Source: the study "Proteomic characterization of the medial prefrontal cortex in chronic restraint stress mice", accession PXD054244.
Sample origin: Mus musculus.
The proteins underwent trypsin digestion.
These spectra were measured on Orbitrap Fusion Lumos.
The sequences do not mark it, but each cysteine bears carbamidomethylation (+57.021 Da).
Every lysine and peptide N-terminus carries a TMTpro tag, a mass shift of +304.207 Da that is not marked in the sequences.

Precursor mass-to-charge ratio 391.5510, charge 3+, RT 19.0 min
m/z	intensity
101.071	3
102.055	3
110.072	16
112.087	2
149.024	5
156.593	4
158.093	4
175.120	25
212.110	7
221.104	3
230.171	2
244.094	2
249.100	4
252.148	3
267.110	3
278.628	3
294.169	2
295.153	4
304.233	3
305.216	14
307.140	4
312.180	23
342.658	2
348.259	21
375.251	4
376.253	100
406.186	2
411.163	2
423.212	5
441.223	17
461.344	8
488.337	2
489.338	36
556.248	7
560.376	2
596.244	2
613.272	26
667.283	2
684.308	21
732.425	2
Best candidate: AIAGDEHR
Confidence: 0.99
Molecular formula: C43[13C]7H82N14[15N]2O16
Calculated monoisotopic mass: 1171.6270 Da
Mass error: +3.5 ppm
Explained intensity: 93%
Bonds covered: 7 of 7
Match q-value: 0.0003
Observed mass: 1171.631 Da
Marked peaks: 102.06 (imm(E)), 110.07 (imm(H)), 112.09 (imm(R-NH3)), 156.59 (y(2)++), 158.09 (y(1)-NH3), 175.12 (y(1)), 212.11 (y(3)-H2O++), 244.09 (AGD internal), 249.10 (EH-H2O internal), 267.11 (EH internal), 278.63 (y(4)++), 294.17 (y(2)-H2O), 295.15 (y(2)-NH3), 305.22 (whole tag), 307.14 (y(5)++), 312.18 (y(2)), 342.66 (y(6)++), 348.26 (a(1)), 376.25 (b(1)), 423.21 (y(3)-H2O), 441.22 (y(3)), 461.34 (a(2)), 489.34 (b(2)), 556.25 (y(4)), 560.38 (b(3)), 596.24 (y(5)-NH3), 613.27 (y(5)), 667.28 (y(6)-NH3), 684.31 (y(6)), 732.43 (b(5))